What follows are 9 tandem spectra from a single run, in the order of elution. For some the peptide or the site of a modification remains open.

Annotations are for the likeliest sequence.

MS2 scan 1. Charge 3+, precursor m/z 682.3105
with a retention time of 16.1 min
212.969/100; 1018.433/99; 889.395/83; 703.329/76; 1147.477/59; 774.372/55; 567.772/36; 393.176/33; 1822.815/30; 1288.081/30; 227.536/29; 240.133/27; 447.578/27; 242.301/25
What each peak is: 240.133: b2-NH3+ | 393.176: b7++ | 703.329: y6+ | 774.372: y7+ | 889.395: y8+ | 1018.433: y9+ | 1147.477: y10+
First choice: QKNN[Deamidated]GQNLEEDAGQNEQK
Assignment confidence: 65%
Lower-ranked matches: QKN[Deamidated]NGQNLEEDAGQNEQK (prob. 10%); QKNNGQN[Deamidated]LEEDAGQNEQK (prob. 5%)

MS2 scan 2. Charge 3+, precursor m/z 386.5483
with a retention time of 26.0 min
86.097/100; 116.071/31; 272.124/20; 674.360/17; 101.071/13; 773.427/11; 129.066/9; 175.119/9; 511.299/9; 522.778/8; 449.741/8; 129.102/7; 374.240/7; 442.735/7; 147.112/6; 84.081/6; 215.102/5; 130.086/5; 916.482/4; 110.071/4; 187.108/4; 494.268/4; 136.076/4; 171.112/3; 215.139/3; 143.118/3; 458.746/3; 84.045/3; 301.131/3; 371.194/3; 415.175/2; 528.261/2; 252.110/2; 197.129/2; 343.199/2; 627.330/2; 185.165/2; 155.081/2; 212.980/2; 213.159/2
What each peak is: 84.081: immonium K-NH3 | 86.097: immonium L/I | 101.071: internal GA-CO | 110.071: immonium H | 129.066: internal GA | 129.102: y1-H2O+ | 130.086: y1-NH3+ | 136.076: immonium Y | 143.118: a2+ | 147.112: y1+ | 171.112: b2+ | 187.108: internal AE[Methyl]-CO | 215.102: internal AE[Methyl] | 252.110: internal HN | 272.124: internal GAE[Methyl] | 301.131: internal YH | 371.194: internal GAE[Methyl]V | 374.240: y3+ | 415.175: internal YHN | 449.741: y7-H2O++ | 458.746: y7++ | 494.268: y8++ | 511.299: y4+ | 522.778: y9++ | 674.360: y5+ | 773.427: y6+ | 916.482: y7+
First choice: IGAE[Methyl]VYHNLK
Assignment confidence: 90%
Modifications: methylation on E4
Precursor error: -0.9 ppm
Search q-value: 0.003

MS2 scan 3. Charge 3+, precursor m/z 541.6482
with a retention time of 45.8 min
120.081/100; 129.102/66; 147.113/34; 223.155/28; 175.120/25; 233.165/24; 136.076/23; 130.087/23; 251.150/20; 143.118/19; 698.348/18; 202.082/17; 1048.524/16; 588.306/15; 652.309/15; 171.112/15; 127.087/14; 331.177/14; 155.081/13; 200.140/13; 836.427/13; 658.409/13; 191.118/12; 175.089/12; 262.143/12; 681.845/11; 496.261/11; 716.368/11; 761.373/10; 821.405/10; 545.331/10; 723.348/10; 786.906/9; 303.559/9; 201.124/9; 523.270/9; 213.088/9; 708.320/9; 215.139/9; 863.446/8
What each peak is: 129.102: y1-H2O+ | 130.087: y1-NH3+ | 147.113: y1+ | 223.155: a2+ | 251.150: b2+ | 262.143: y2+ | 523.270: b5+ | 545.331: y5+ | 652.309: b6+ | 658.409: y6+ | 723.348: b7+ | 836.427: b8+
First choice: HISANEALKLGIIDK via the M+1 peak
Assignment confidence: 99%
Modifications: none
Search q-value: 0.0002

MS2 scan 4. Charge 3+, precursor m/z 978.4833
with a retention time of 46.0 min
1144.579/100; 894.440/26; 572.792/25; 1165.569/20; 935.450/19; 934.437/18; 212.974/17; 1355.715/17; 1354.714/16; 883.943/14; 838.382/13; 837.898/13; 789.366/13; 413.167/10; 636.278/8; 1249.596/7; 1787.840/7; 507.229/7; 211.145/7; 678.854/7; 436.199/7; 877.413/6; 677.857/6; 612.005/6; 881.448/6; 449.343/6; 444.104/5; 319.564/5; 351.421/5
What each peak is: 211.145: internal PI | 413.167: internal PGEE | 436.199: y3+ | 507.229: y4+ | 572.792: y10++ | 636.278: y5+ | 677.857: y12++ | 789.366: b15++ | 837.898: b16++ | 838.382: b8+ | 877.413: y7+ | 883.943: y16++ | 894.440: b17++ | 934.437: y8+ | 1144.579: y10+ | 1165.569: b11+ | 1354.714: y12+ | 1355.715: y12+ 13C | 1787.840: b17+
First choice: AVEQASDHKQAPGEEPIPLGQLEASC[Propionamide]R via the M+2 peak
Assignment confidence: 90%
Modifications: propionamide on C26
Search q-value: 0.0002

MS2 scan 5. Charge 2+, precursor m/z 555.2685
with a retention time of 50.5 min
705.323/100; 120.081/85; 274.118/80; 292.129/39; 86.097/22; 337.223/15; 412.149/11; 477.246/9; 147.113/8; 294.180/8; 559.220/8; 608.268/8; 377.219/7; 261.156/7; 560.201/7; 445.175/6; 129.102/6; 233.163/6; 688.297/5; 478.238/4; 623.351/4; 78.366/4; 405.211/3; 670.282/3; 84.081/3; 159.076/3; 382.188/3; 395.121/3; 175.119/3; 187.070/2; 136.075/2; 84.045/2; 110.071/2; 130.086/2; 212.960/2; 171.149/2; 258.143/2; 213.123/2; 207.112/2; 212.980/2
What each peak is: 84.081: immonium K-NH3 | 86.097: immonium L/I | 120.081: immonium F | 129.102: y1-H2O+ | 130.086: y1-NH3+ | 147.113: y1+ | 261.156: y2+ | 274.118: b3-H2O+ | 292.129: b3+ | 294.180: internal PPV | 377.219: a4+ | 395.121: y3-NH3+ | 405.211: b4+ | 412.149: y3+ | 445.175: internal PPVC[Trioxidation] | 559.220: internal PPVC[Trioxidation]N | 608.268: y5+ | 688.297: y6-NH3+ | 705.323: y6+
First choice: GSFLPPVC[Trioxidation]NK
Assignment confidence: 90%
Modifications: trioxidation on C8
Precursor error: +0.1 ppm
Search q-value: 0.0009

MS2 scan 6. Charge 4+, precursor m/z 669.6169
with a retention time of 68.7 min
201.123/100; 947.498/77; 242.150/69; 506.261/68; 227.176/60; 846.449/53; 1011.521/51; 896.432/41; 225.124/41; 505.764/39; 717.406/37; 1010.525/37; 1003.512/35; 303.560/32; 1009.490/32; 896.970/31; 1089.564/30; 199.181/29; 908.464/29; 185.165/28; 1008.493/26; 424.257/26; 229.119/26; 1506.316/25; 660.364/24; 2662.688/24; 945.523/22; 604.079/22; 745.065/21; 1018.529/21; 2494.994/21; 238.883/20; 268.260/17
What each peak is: 225.124: b2-NH3+ | 242.150: b2+ | 424.257: b4-H2O+ | 717.406: y5+ | 846.449: y6+ | 947.498: y7+ | 1003.512: y18++ | 1018.529: y8+ | 1089.564: y9+
First choice: LQTVILDVTKTDSVAAATEWVKER via the M+2 peak
Assignment confidence: 90%
Modifications: none
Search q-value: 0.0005

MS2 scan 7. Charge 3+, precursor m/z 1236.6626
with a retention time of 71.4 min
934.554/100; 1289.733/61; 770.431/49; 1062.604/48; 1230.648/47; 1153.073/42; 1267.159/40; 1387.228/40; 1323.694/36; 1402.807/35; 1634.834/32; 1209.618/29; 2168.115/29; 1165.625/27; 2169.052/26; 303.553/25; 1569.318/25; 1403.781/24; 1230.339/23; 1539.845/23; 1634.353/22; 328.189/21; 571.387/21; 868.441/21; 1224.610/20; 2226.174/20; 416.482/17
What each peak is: 328.189: b3+ | 571.387: y5+ | 770.431: y13++ | 934.554: y8+ | 1062.604: y9+ | 1153.073: b21++ | 1209.618: b22++ | 1230.339: p-H2O+++ | 1230.648: p-NH3+++ | 1289.733: y11+ | 1387.228: b25++ | 1402.807: y12+ | 1539.845: y13+ | 2168.115: b20+
First choice: VDLLLSTQPGREEGTSLELEHLNLQPHEGLLLR via the M+1 peak
Assignment confidence: 60%

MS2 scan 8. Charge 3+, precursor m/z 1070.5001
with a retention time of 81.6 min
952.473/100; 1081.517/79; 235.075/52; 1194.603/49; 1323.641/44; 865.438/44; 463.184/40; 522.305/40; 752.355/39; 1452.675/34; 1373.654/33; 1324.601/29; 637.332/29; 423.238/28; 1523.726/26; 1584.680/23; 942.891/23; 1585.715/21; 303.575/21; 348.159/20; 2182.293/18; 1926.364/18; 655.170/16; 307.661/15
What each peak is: 235.075: b2+ | 348.159: b3+ | 423.238: y3+ | 463.184: b4+ | 522.305: y4+ | 637.332: y5+ | 752.355: y6+ | 865.438: y7+ | 952.473: y8+ | 1081.517: y9+ | 1194.603: y10+ | 1323.641: y11+ | 1373.654: y25++ | 1452.675: y12+ | 1523.726: y13+
First choice: M[Oxidation]SLDPADLTHDTTGLTAEELESLDDVFTR via the M+1 peak
Assignment confidence: 99%
Modifications: oxidation on M1
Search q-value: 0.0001

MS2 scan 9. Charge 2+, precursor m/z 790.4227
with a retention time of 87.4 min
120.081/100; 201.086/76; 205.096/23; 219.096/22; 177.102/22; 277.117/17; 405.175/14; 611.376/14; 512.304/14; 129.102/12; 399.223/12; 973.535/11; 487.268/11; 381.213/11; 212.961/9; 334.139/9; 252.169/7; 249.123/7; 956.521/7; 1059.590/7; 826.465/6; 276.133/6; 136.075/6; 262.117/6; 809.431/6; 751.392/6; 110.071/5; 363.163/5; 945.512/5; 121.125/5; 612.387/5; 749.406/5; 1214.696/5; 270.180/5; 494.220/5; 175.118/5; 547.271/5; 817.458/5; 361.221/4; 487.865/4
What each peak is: 120.081: immonium F | 177.102: internal GF-CO | 201.086: y2-H2O+ | 205.096: internal GF | 219.096: y2+ | 249.123: internal FE-CO | 252.169: b2-H2O+ | 262.117: internal NF | 270.180: b2+ | 276.133: internal AGF | 277.117: internal FE | 334.139: internal GFE | 363.163: internal TNF | 381.213: b3-H2O+ | 399.223: b3+ | 405.175: y4-H2O+ | 487.268: b8++ | 494.220: y5+ | 512.304: b4+ | 611.376: b5+ | 809.431: b7-NH3+ | 826.465: b7+ | 956.521: b8-NH3+ | 973.535: b8+
First choice: [Formyl]-LKEIVTNFLAGFEA
Assignment confidence: 80%
Lower-ranked matches: LK[Formyl]EIVTNFLAGFEA (prob. 5%)
Positional isomers that this scan does not fully resolve.

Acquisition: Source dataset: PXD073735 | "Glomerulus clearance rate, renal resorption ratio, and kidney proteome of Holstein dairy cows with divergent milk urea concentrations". The origin of the sample is Bos taurus. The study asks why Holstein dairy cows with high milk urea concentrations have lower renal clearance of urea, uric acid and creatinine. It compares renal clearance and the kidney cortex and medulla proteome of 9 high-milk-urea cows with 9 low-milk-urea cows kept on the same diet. The sample: strain: German Holstein; material: kidney cortex and medulla; medium: total mixed ration, 15% crude protein. Proteins were digested with trypsin. The instrument in this experiment was Q Exactive HF.